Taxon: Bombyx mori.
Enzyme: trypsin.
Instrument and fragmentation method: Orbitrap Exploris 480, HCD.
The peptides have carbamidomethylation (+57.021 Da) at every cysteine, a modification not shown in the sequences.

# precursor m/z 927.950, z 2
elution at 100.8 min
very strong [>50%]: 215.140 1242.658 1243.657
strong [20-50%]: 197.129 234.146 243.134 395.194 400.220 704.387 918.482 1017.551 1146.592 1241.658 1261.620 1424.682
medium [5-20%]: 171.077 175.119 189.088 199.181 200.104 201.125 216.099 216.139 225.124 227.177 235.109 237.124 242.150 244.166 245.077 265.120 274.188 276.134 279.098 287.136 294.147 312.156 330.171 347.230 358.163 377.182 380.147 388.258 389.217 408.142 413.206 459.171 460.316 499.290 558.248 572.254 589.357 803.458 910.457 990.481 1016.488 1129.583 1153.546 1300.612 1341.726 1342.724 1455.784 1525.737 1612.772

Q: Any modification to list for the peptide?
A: Negative.

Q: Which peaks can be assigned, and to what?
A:
234.146	y2
347.230	y3
460.316	y4
589.357	y5
704.387	y6
803.458	y7
918.482	y8
1017.551	y9
1146.592	y10
1261.620	y11
1424.682	y12
1525.737	y13
1612.772	y14
243.134	b2
330.171	b3
1129.583	y10-NH3
225.124	b2-H2O
312.156	b3-H2O
413.206	b4-H2O
215.140	a2
171.077	ST-H2O internal
189.088	ST internal
199.181	LL-CO internal
201.125	LS internal
227.177	LL internal
237.124	TY-CO internal
245.077	DE internal
265.120	TY internal
279.098	YD internal
358.163	DEL internal
380.147	TYD internal
408.142	YDE internal
459.171	DEVD internal

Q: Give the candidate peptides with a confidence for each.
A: ELSTYDEVDVDELLSK, probability 0.99

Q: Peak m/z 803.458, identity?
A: The annotation at m/z 803.458 is y7, which stands for the last 7 residues (VDELLSK), charge 1+.

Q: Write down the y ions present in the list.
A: y2, y3, y4, y5, y6, y7, y8, y9, y10, y11, y12, y13 and y14.

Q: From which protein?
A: Tropomodulin (A0A8R2LWN8), residues 59 to 74; number of other genes with the same peptide: 3.